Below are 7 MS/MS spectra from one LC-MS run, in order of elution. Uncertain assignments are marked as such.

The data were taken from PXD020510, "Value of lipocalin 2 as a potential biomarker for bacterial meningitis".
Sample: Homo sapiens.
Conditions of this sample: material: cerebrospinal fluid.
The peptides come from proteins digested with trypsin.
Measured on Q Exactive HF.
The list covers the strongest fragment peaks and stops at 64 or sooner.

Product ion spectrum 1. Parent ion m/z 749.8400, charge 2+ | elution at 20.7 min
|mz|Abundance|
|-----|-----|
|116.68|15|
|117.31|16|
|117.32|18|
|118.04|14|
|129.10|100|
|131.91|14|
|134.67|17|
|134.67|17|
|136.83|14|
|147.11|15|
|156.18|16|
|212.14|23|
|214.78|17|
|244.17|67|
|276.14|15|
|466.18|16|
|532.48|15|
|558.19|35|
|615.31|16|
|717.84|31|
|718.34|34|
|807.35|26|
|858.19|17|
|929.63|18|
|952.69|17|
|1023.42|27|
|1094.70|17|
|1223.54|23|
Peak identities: 147.11 y1; 244.17 y2; 466.18 y3; 807.35 y6; 1023.42 y8; 1223.54 y10; 276.14 b2; 129.10 y1-H2O; 212.14 b2-CH4SO; 717.84 precursor-CH4SO++; 718.34 precursor-CH4SO++ 13C
Candidates, best first: {"KM[+15.9949]TVTDQVNC[+119.0041]PK": 0.40}

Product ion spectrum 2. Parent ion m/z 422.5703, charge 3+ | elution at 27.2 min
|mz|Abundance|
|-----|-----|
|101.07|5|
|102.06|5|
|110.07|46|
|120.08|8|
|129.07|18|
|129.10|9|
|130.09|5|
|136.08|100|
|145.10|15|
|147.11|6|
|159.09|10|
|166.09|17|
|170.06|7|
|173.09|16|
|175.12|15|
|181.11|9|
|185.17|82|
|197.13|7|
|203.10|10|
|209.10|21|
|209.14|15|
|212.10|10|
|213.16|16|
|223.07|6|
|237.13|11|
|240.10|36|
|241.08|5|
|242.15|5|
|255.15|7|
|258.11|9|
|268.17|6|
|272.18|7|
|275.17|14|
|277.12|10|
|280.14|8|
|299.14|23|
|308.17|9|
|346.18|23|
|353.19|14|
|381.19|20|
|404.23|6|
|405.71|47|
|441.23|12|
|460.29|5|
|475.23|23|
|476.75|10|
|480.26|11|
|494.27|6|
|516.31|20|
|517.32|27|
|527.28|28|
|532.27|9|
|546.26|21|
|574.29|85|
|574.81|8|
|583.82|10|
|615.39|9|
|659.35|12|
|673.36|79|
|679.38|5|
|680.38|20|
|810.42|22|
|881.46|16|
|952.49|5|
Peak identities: 175.12 y1; 346.18 y3; 475.23 y4; 574.29 y5; 673.36 y6; 810.42 y7; 405.71 y7++; 881.46 y8; 441.23 y8++; 952.49 y9; 476.75 y9++; 527.28 y10++; 583.82 y11++; 213.16 b2; 574.81 y11-H2O++; 185.17 a2; 145.10 int. TA-CO; 173.09 int. TA; 181.11 int. AH-CO; 209.10 int. AH; 209.14 int. HV-CO; 237.13 int. HV; 280.14 int. AAH; 308.17 int. AHV; 381.19 int. TAAH; 102.06 imm(E); 110.07 imm(H)
Candidates, best first: {"VLTAAHVVEGNR": 0.99}
Chemical formula: C54H92N18O17
Precursor error: +0.2 ppm
Bond coverage: 10 of 11
Protein match: Complement C1s subcomponent (C1S, P09871)
Organism: Homo sapiens

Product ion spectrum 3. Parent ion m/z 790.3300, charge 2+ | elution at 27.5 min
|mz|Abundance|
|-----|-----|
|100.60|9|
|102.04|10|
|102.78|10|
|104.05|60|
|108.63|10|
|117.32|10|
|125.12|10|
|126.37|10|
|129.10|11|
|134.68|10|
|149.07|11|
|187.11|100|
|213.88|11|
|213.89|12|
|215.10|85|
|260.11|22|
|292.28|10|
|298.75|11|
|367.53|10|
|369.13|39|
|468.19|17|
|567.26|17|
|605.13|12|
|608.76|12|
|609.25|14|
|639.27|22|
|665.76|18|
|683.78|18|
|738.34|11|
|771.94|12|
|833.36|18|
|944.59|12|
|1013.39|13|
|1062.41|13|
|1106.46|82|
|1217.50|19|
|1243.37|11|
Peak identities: 369.13 y2; 468.19 y3; 567.26 y4; 833.36 y6; 1106.46 y9; 215.10 b2; 1013.39 b9; 129.10 y1-H2O; 1217.50 y10-NH3; 608.76 y10-H2O++; 609.25 y10-NH3++; 187.11 a2; 260.11 int. MQ; 104.05 imm(M)
Candidates, best first: {"DVMQGTDEHVVC[+119.0041]K": 0.40}

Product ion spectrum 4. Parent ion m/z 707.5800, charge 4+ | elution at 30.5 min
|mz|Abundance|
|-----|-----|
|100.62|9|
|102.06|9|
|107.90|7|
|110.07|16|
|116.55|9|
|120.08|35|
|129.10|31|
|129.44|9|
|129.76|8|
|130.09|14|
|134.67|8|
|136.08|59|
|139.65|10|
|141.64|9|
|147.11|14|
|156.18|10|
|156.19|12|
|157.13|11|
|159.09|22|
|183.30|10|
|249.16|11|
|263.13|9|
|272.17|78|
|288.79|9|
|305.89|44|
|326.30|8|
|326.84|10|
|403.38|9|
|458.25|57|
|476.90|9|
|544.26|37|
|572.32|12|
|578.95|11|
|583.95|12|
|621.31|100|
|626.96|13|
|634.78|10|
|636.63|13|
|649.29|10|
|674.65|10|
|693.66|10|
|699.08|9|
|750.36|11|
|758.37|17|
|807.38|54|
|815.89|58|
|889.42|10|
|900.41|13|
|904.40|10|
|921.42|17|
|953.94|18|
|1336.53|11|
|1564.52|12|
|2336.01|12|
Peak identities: no assignments
Candidates, best first: no confident match

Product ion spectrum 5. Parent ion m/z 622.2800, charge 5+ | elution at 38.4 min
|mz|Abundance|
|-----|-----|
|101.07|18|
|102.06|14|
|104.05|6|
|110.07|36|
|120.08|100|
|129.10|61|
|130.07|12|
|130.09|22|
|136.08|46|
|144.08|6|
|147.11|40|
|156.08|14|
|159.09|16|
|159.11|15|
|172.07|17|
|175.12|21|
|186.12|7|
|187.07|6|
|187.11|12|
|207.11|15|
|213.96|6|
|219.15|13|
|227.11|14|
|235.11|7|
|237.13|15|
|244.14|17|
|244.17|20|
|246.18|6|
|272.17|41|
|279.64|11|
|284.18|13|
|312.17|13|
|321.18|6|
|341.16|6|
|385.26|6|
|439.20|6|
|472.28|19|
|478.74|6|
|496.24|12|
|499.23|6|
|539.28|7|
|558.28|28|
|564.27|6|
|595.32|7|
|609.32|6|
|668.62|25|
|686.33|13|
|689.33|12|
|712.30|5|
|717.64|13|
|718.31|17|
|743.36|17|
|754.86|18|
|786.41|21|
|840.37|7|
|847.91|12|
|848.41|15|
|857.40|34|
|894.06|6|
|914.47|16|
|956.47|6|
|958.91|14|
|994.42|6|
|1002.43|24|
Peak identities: 147.11 y1; 539.28 y4; 689.33 y11++; 754.86 y12++; 847.91 y14++; 958.91 y15++; 1002.43 y16++; 668.62 y16+++; 717.64 y17+++; 244.14 b2; 558.28 b4; 279.64 b4++; 129.10 y1-H2O; 130.09 y1-NH3; 227.11 b2-NH3; 840.37 b7-H2O; 159.11 int. SV-CO; 172.07 int. GN; 187.07 int. EG; 187.11 int. SV; 207.11 int. FS-CO; 235.11 int. FS; 101.07 imm(Q); 102.06 imm(E); 104.05 imm(M); 110.07 imm(H); 120.08 imm(F); 136.08 imm(Y); 159.09 imm(W); 848.41 y14++ 13C
Candidates, best first: {"SRWQEGNVFSC[+119.0041]SVMHEALHNHYTQK": 0.40}

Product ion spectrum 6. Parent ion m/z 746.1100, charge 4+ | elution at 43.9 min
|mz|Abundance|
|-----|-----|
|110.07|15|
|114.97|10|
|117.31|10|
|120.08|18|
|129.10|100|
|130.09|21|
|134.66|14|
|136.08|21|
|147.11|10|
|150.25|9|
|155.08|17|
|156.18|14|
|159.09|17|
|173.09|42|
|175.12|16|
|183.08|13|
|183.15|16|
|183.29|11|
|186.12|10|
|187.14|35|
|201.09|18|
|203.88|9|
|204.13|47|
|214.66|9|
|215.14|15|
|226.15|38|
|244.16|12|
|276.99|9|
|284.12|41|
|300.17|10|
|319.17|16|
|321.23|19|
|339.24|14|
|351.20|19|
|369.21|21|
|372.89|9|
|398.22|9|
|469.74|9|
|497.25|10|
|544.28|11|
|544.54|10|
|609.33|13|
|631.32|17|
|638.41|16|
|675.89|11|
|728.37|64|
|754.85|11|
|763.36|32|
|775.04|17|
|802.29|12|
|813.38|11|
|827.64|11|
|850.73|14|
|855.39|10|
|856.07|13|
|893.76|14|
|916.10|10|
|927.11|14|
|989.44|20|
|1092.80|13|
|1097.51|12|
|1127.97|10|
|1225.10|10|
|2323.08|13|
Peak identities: 147.11 y1; 204.13 y2; 544.28 y5; 631.32 y6; 728.37 y7; 226.15 b2; 339.24 b3; 638.41 b5; 129.10 y1-H2O; 130.09 y1-NH3; 186.12 y2-H2O; 813.38 y8-H2O; 321.23 b3-H2O; 159.09 imm(W)
Candidates, best first: {"KPIWLSQM[+15.9949]SCSGREATLQDCPSGPWGK picked at isotope +3": 0.75, "KPIWLSQM[+15.9949]SCSGREATLQ[+0.9840]DCPSGPWGK picked at isotope +2": 0.05, "KPIWLSQ[+0.9840]M[+15.9949]SCSGREATLQDCPSGPWGK picked at isotope +2": 0.05}
Protein match: CD5 antigen-like (CD5L, O43866)
Organism: Homo sapiens

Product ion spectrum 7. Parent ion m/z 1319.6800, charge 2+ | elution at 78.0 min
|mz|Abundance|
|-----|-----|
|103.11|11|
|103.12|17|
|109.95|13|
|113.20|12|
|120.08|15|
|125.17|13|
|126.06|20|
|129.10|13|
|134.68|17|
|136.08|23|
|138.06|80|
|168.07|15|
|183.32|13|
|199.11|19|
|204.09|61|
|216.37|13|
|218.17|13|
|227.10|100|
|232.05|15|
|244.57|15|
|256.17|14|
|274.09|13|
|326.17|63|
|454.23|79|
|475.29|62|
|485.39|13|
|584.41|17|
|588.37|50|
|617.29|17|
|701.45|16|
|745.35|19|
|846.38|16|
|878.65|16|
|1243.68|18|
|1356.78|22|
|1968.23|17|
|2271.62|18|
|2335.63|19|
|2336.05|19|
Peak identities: 475.29 y4; 588.37 y5; 701.45 y6; 1243.68 y11; 1356.78 y12; 129.10 y1-H2O; 136.08 imm(Y)
Candidates, best first: {"YEPEVQYQMILNGEEIILSLQK picked at isotope +1": 0.55}